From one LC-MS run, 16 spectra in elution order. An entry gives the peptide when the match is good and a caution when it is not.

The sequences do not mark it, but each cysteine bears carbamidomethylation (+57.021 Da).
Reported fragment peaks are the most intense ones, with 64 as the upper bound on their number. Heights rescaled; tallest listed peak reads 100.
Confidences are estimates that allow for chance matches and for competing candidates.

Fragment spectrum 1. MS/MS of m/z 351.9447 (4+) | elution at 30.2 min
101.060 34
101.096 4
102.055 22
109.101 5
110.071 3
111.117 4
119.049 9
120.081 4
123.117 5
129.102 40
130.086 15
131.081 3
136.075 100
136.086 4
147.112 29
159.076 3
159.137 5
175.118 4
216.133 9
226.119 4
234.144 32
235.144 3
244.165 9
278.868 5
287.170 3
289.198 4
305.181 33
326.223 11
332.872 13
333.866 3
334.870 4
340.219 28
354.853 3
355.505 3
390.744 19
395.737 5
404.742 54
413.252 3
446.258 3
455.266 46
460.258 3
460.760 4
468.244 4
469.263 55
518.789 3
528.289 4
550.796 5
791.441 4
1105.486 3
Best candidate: LRRPVGEEYASK
Confidence: 99%
Peak annotations: {"Imm-E": 102.055, "y1-H2O": 129.102, "y1-NH3": 130.086, "int. AS-CO": 131.081, "Imm-Y": 136.075, "y1": 147.112, "int. AS": 159.076, "b4+++": 175.118, "y2-H2O": 216.133, "y2": 234.144, "y3-H2O": 287.170, "y3": 305.181, "b6++": 340.219, "b7-H2O++": 395.737, "b7++": 404.742, "b8-H2O++": 460.258, "y4": 468.244, "b8++": 469.263, "b9++": 550.796}

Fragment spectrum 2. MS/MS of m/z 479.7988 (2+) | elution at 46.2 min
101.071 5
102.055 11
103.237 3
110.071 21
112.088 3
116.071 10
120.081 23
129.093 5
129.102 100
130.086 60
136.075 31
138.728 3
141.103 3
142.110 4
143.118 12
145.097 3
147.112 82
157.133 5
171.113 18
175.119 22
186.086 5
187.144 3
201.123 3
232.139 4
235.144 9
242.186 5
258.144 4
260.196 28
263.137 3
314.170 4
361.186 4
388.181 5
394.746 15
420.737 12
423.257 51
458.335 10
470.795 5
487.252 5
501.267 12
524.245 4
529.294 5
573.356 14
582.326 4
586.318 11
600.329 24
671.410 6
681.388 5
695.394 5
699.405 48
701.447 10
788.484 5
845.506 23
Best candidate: LGSKDVVIK
Confidence: 99%
Peak annotations: {"y1-H2O": 129.102, "y1-NH3": 130.086, "a2": 143.118, "y1": 147.112, "b2": 171.113, "y2-H2O": 242.186, "b3": 258.144, "y2": 260.196, "int. DVV": 314.170, "int. GSKD": 388.181, "y7++": 394.746, "y8++": 423.257, "y4": 458.335, "precursor-H2O++": 470.795, "b5": 501.267, "y5": 573.356, "b6-H2O": 582.326, "b6": 600.329, "a7": 671.410, "b7-H2O": 681.388, "b7": 699.405, "y6": 701.447, "y7": 788.484, "y8": 845.506}

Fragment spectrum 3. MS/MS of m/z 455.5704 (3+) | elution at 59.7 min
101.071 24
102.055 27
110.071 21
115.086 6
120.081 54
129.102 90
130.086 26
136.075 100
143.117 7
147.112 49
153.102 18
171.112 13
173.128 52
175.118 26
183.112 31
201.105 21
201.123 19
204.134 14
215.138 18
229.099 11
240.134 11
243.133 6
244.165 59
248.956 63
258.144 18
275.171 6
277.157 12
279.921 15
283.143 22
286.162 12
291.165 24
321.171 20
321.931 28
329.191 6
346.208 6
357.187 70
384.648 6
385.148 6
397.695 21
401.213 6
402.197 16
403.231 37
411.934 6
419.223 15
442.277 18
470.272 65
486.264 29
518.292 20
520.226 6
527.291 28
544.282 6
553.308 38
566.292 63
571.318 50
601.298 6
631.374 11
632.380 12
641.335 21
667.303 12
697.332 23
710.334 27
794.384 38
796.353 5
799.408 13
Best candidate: RAEITPMYGAQK
Confidence: 99%
Peak annotations: {"Imm-Q": 101.071, "Imm-E": 102.055, "y1-H2O": 129.102, "y1-NH3": 130.086, "Imm-Y": 136.075, "y1": 147.112, "int. PM-CO": 201.105, "int. IT": 215.138, "int. PM": 229.099, "int. EI": 243.133, "y2-NH3": 258.144, "y2": 275.171, "b5-H2O++": 277.157, "b5++": 286.162, "a3": 329.191, "y3": 346.208, "b3": 357.187, "y7++": 397.695, "y4": 403.231, "a4": 442.277, "b4": 470.272, "b5-H2O": 553.308, "y5": 566.292, "b5": 571.318, "y6": 697.332, "y7": 794.384, "b7": 799.408}

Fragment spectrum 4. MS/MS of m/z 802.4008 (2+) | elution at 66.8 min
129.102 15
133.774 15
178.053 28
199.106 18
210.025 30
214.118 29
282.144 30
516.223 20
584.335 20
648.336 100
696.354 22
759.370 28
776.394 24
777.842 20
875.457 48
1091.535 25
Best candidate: VNPTTSEVQPTM(ox)GVK
Confidence: 90%
Peak annotations: {"y1-H2O": 129.102, "int. PT": 199.106, "b2": 214.118, "y6-CH4SO": 584.335, "y6": 648.336, "y7-NH3": 759.370, "y7": 776.394, "y8": 875.457, "y10": 1091.535}

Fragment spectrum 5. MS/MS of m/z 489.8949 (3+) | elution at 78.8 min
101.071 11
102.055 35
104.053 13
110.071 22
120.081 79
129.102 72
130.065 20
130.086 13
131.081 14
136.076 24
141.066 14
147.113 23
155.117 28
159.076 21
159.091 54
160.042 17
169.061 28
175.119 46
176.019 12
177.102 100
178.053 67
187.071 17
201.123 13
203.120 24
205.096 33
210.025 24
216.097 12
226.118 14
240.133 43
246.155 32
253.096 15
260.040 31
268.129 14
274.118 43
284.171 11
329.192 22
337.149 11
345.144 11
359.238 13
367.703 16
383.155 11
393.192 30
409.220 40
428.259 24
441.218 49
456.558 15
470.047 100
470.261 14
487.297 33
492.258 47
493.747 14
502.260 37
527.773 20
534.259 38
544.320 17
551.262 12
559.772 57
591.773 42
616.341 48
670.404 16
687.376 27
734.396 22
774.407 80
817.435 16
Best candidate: EGVDWM(ox)NKVM(ox)AR
Confidence: 99%
Peak annotations: {"a1": 102.055, "Imm-M": 104.053, "a2": 159.076, "Imm-W": 159.091, "b2-H2O": 169.061, "y1": 175.119, "b2": 187.071, "y2": 246.155, "b3-H2O": 268.129, "y3-CH4SO": 329.192, "y6++": 367.703, "b4-H2O": 383.155, "y3": 393.192, "y7-CH4SO++": 409.220, "y4-CH4SO": 428.259, "y7++": 441.218, "y4": 492.258, "y8-CH4SO++": 502.260, "y8++": 534.259, "y9-CH4SO++": 559.772, "y9++": 591.773, "y6": 734.396, "y7-CH4SO": 817.435}

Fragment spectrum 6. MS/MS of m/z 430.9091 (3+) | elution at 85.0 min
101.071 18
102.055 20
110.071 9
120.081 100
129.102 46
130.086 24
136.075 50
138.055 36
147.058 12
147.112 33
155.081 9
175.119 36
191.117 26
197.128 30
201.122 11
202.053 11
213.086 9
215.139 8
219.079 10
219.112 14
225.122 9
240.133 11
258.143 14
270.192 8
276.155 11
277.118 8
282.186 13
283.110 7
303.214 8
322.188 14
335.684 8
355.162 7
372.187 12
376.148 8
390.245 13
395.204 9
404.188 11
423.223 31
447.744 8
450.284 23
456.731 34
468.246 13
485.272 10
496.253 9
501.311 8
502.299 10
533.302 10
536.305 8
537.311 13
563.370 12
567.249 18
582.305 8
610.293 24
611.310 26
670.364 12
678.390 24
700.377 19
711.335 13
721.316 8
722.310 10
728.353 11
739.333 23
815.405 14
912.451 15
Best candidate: KQDLQDLFRK
Confidence: 99%
Peak annotations: {"Imm-Q": 101.071, "b2-H2O++": 120.081, "y1-H2O": 129.102, "y1-NH3": 130.086, "y1": 147.112, "b2-NH3": 240.133, "y4++": 282.186, "y2": 303.214, "b3-NH3": 355.162, "b3": 372.187, "y3": 450.284, "b4-NH3": 468.246, "b4": 485.272, "y4": 563.370, "y5": 678.390, "b6-NH3": 711.335, "b6": 728.353}

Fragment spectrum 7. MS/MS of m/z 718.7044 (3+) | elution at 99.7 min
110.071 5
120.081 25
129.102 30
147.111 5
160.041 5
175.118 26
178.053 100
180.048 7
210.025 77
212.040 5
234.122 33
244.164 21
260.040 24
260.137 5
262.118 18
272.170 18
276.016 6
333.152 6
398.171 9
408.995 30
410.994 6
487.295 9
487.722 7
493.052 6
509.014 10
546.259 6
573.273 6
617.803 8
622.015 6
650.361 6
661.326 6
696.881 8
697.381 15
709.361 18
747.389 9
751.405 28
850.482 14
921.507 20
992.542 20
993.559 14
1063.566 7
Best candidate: NFAEKAPSM(ox)VAAAVTYSKPR
Confidence: 99%
Peak annotations: {"Imm-F": 120.081, "y1": 175.118, "a2": 234.122, "b2": 262.118, "y2": 272.170, "b3": 333.152, "y4": 487.295, "b9-H2O++": 487.722, "b10++": 546.259, "y5": 650.361, "b6": 661.326, "y14++": 747.389, "y6": 751.405, "y7": 850.482, "y8": 921.507, "y9": 992.542}

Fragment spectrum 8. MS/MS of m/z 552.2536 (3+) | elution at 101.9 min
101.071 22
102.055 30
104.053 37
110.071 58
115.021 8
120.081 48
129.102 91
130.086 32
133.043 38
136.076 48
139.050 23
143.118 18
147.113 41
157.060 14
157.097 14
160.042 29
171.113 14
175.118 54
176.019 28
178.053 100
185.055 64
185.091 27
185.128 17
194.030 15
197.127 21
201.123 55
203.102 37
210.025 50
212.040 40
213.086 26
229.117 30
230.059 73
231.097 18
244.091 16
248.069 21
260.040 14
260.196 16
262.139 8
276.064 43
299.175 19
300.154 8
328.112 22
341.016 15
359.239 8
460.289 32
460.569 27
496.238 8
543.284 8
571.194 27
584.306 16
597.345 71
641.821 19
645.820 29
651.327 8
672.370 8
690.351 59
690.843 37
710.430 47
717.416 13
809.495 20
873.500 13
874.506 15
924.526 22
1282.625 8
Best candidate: CDPDDQDVIHTALR
Confidence: 99%
Peak annotations: {"Imm-Q": 101.071, "Imm-H": 110.071, "a1": 133.043, "y1": 175.118, "a2": 248.069, "b2": 276.064, "y5++": 299.175, "int. DPD": 328.112, "y3": 359.239, "y4": 460.289, "y12+++": 460.569, "int. PDDQD": 571.194, "y10++": 584.306, "y5": 597.345, "y11++": 641.821, "y12++": 690.351, "y6": 710.430, "y7": 809.495, "y8": 924.526, "y11": 1282.625}

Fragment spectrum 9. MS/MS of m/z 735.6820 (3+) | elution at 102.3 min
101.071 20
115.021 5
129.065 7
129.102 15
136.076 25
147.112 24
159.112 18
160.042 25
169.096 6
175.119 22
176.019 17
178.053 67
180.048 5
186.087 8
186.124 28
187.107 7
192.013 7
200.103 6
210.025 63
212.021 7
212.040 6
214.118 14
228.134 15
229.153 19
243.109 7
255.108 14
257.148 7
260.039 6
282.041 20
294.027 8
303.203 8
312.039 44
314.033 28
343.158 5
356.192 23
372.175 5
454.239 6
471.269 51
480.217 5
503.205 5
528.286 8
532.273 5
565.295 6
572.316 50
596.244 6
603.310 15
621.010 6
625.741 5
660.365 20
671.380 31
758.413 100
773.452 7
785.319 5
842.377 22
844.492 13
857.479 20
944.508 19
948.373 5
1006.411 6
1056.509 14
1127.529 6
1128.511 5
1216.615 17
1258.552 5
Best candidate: LNQPDCGYGAGGASVSVTPAQR
Confidence: 99%
Peak annotations: {"Imm-Q": 101.071, "Imm-Y": 136.076, "y1": 175.119, "int. GAG": 186.087, "b2": 228.134, "int. GAGG": 243.109, "b3": 356.192, "y4-NH3": 454.239, "y4": 471.269, "y12++": 565.295, "y5": 572.316, "y6": 671.380, "y7": 758.413, "b7": 785.319, "y8": 857.479, "y9": 944.508, "b8": 948.373}

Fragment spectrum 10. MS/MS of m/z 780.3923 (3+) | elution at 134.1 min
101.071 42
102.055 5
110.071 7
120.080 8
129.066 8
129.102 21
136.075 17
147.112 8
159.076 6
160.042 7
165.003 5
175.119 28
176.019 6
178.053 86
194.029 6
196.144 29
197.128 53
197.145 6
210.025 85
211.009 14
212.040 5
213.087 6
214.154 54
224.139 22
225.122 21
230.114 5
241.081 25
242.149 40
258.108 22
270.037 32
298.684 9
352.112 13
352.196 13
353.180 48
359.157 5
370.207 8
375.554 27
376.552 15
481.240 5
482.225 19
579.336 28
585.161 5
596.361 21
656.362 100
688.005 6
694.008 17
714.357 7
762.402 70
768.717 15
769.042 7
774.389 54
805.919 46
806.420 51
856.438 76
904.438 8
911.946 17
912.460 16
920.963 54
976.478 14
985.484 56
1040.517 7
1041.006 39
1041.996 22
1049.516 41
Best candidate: QLQEETSPDGIMTEALPPARR
Confidence: 90%
Peak annotations: {"a1": 101.071, "Imm-E": 102.055, "y1": 175.119, "int. PD": 213.087, "a2": 214.154, "b2-H2O": 224.139, "b2-NH3": 225.122, "int. QE-CO": 230.114, "b2": 242.149, "int. QE": 258.108, "y5++": 298.684, "b3-H2O": 352.196, "b3-NH3": 353.180, "b3": 370.207, "b4-H2O": 481.240, "b4-NH3": 482.225, "y5-NH3": 579.336, "y5": 596.361, "y12++": 656.362, "y14++": 762.402, "precursor-H2O+++": 774.389, "y15++": 805.919, "y15++ isotope": 806.420, "y16++": 856.438, "y17++": 920.963, "y18-H2O++": 976.478, "y18++": 985.484, "y19-H2O++": 1040.517, "y19-NH3++": 1041.006, "y19++": 1049.516}

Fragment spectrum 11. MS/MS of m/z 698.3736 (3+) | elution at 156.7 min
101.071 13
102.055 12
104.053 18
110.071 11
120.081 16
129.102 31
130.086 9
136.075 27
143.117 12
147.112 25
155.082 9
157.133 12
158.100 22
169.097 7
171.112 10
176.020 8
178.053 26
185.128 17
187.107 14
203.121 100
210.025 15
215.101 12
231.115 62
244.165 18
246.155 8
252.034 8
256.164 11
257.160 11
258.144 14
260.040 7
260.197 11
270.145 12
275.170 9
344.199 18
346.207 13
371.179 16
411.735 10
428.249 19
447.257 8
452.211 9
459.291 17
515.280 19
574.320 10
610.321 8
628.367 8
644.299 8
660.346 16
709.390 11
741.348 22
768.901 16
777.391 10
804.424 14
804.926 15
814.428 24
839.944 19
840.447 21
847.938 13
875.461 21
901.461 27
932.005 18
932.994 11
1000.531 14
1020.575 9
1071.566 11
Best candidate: EAPATPSVGVIAVSGEISPSPK
Confidence: 90%
Peak annotations: {"a1": 102.055, "y1-H2O": 129.102, "y1-NH3": 130.086, "y1": 147.112, "y2": 244.165, "int. VGV": 256.164, "y5++": 258.144, "a3": 270.145, "y4": 428.249, "b5-H2O": 452.211, "y5": 515.280, "y6": 628.367, "y8": 814.428, "y9": 901.461, "y10": 1000.531, "y11": 1071.566}

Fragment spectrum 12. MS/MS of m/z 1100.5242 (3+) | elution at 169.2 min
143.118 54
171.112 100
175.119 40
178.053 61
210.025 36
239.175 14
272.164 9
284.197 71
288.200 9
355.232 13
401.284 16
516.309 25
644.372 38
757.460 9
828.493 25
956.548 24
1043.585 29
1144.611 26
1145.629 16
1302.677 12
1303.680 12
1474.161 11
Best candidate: AVLASMDNENM(ox)HTPDIGGQGTTSQAIQDIIR
Confidence: 50%
Other possibilities: AVLASM(ox)DNENMHTPDIGGQGTTSQAIQDIIR, probability 40%
Peak annotations (top candidate): {"a2": 143.118, "b2": 171.112, "y1": 175.119, "b3": 284.197, "y2": 288.200, "b4": 355.232, "y3": 401.284, "y4": 516.309, "y5": 644.372, "y6": 757.460, "y7": 828.493, "y8": 956.548, "y9": 1043.585, "y10": 1144.611, "y12": 1302.677, "y12 isotope": 1303.680}

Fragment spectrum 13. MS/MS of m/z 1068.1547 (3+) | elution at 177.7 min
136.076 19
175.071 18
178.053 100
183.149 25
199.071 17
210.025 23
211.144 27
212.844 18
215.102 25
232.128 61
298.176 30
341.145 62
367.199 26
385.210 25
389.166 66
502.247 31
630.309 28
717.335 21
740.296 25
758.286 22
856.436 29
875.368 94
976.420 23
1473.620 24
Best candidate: SSVDIQSPEGGDNSVPLSSIEQTPNEESSNV
Confidence: 90%
Peak annotations: {"b2": 175.071, "int. PL-CO": 183.149, "int. PL": 211.144, "y2-NH3": 215.102, "y2": 232.128, "int. PLS": 298.176, "int. PNE": 341.145, "int. PLSS": 385.210, "b4": 389.166, "b5": 502.247, "b6": 630.309, "b7": 717.335, "y8": 875.368, "y9": 976.420}

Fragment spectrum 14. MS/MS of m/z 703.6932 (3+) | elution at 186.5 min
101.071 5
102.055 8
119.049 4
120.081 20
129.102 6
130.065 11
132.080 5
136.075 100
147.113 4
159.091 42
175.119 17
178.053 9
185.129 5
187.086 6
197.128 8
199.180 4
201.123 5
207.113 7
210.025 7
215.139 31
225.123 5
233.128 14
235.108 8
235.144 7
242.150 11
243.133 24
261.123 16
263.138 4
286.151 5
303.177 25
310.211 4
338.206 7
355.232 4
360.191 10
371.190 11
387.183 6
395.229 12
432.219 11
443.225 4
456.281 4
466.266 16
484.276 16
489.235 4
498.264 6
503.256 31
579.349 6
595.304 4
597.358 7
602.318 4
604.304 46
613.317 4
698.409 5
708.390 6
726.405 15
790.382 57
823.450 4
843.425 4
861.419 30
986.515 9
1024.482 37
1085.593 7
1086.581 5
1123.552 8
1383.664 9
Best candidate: ELLGALEPYVYAWTAEQR
Confidence: 99%
Peak annotations: {"Imm-Q": 101.071, "a1": 102.055, "Imm-Y": 136.075, "Imm-W": 159.091, "y1": 175.119, "int. AL": 185.129, "int. YA-CO": 207.113, "a2": 215.139, "b2-H2O": 225.123, "int. PY-CO": 233.128, "int. YA": 235.108, "int. YV-CO": 235.144, "int. LGA": 242.150, "b2": 243.133, "int. PY": 261.123, "int. YV": 263.138, "y2-NH3": 286.151, "y2": 303.177, "b3-H2O": 338.206, "int. LLGA": 355.232, "int. PYV": 360.191, "int. GALE": 371.190, "y6-NH3++": 387.183, "b4-H2O": 395.229, "y3": 432.219, "a5": 456.281, "b5-H2O": 466.266, "b5": 484.276, "int. EPYV": 489.235, "y4": 503.256, "b6-H2O": 579.349, "b6": 597.358, "y5": 604.304, "a7": 698.409, "b7-H2O": 708.390, "b7": 726.405, "y6": 790.382, "b8": 823.450, "y7": 861.419, "b9": 986.515, "y8": 1024.482, "b10": 1085.593, "y9": 1123.552, "y11": 1383.664}

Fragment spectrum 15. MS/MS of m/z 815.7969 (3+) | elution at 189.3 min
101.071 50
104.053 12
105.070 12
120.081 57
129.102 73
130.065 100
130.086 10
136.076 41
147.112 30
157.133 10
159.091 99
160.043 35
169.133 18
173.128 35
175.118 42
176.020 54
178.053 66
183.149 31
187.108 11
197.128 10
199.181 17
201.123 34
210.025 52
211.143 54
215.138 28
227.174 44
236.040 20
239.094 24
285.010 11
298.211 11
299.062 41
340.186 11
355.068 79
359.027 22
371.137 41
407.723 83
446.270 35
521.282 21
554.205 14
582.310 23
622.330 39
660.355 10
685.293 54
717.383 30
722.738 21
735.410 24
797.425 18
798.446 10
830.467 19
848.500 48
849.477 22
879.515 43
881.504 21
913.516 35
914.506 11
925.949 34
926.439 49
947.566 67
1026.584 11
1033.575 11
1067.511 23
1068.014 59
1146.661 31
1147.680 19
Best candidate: LLAPLELEPGLWSLVPGVDTVAR
Confidence: 99%
Peak annotations: {"Imm-W": 159.091, "y1": 175.118, "a2": 199.181, "b2": 227.174, "b3": 298.211, "int. PLE": 340.186, "y8++": 407.723, "y4": 446.270, "int. PLELE": 582.310, "y6": 660.355, "y7": 717.383, "y14++": 735.410, "y8-NH3": 797.425, "b8": 879.515, "y9": 913.516, "y10": 1026.584, "b10": 1033.575, "b11": 1146.661}

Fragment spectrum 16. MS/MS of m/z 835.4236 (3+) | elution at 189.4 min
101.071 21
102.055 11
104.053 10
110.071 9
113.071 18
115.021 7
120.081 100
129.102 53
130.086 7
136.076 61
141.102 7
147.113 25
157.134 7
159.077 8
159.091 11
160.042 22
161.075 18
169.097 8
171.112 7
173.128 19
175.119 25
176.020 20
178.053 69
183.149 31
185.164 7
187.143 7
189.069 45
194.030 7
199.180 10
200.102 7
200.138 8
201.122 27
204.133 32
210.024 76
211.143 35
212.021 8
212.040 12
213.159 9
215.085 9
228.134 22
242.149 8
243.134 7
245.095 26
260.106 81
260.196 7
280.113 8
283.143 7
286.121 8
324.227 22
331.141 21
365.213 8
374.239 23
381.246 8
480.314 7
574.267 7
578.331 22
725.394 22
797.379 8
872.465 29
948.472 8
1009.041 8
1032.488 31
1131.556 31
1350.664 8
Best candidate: GMAAPIIGVTPM(ox)FAVCFFGFGLGK
Confidence: 99%
Peak annotations: {"Imm-M": 104.053, "Imm-F": 120.081, "y1-H2O": 129.102, "y1-NH3": 130.086, "y1": 147.113, "a2": 161.075, "b2": 189.069, "y2": 204.133, "int. GLG": 228.134, "b3": 260.106, "int. PII": 324.227, "b4": 331.141, "y4": 374.239, "int. PIIG": 381.246, "int. PIIGV": 480.314, "y6": 578.331, "y7": 725.394, "y14++": 797.379, "y8": 872.465, "y9": 1032.488, "y10": 1131.556}

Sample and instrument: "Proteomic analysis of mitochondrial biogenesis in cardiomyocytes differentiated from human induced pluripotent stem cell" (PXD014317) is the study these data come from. Species in the dataset: Homo sapiens and Mus musculus. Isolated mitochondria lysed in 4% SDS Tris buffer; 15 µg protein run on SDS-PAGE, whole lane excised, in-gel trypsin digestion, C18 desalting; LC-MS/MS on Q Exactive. Digest: trypsin. What were the spectra measured on? Q Exactive.